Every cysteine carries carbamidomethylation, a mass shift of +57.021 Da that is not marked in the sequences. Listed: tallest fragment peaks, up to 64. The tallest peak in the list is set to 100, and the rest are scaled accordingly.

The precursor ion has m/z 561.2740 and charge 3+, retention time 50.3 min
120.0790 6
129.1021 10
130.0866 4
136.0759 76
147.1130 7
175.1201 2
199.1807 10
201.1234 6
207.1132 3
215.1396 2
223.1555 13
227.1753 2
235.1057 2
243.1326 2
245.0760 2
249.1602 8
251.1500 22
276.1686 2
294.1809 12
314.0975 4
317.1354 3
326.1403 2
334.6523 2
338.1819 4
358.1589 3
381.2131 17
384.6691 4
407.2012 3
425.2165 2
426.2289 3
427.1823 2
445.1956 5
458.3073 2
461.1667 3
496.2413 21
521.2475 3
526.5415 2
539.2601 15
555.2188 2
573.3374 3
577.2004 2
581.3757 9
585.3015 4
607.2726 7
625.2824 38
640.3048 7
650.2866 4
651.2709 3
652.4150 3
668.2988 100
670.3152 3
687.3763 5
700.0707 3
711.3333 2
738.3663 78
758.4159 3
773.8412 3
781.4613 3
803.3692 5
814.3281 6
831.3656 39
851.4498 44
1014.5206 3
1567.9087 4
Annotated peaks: 147.11 -> y1 | 294.18 -> y2 | 381.21 -> y3 | 496.24 -> y4 | 625.28 -> y5 | 738.37 -> y6 | 851.45 -> y7 | 426.23 -> y7^2 | 1014.52 -> y8 | 251.15 -> b2 | 338.18 -> b3 | 425.22 -> b4 | 539.26 -> b5 | 668.30 -> b6 | 334.65 -> b6^2 | 831.37 -> b7 | 129.10 -> y1-18 | 130.09 -> y1-17 | 276.17 -> y2-18 | 607.27 -> y5-18 | 407.20 -> b4-18 | 521.25 -> b5-18 | 650.29 -> b6-18 | 651.27 -> b6-17 | 326.14 -> b6-17^2 | 223.16 -> a2 | 640.30 -> a6 | 803.37 -> a7 | 199.18 -> internal-II-28 | 201.12 -> internal-IS | 207.11 -> internal-SF-28 | 215.14 -> internal-IE-28 | 227.18 -> internal-II | 235.11 -> internal-SF | 243.13 -> internal-IE | 245.08 -> internal-ED | 358.16 -> internal-IED | 445.20 -> internal-IEDS | 120.08 -> imm(F) | 136.08 -> imm(Y)
Interpretation: HISSNEYIIEDSFK, probability 0.99
Formula: C75H112N18O26 | Share of listed intensity explained: 87% | Precursor neutral mass: 1680.800 Da | Residues the ladder does not order: H1-I2

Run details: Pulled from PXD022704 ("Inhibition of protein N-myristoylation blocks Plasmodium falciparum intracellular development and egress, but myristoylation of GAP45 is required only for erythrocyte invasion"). Species of origin: Plasmodium falciparum 3D7. Conditions of this sample: strain: 3D7; material: schizont-stage parasites (saponin-lysed infected erythrocytes); treatment: vehicle (DMSO); time: 11 hours labelling, 34 to 45 hours post-invasion; medium: RPMI 1640 with Albumax II; extract: YnMyr-labelled proteins, neutravidin enriched. Cleaved with trypsin. Instrument for these spectra: Q Exactive.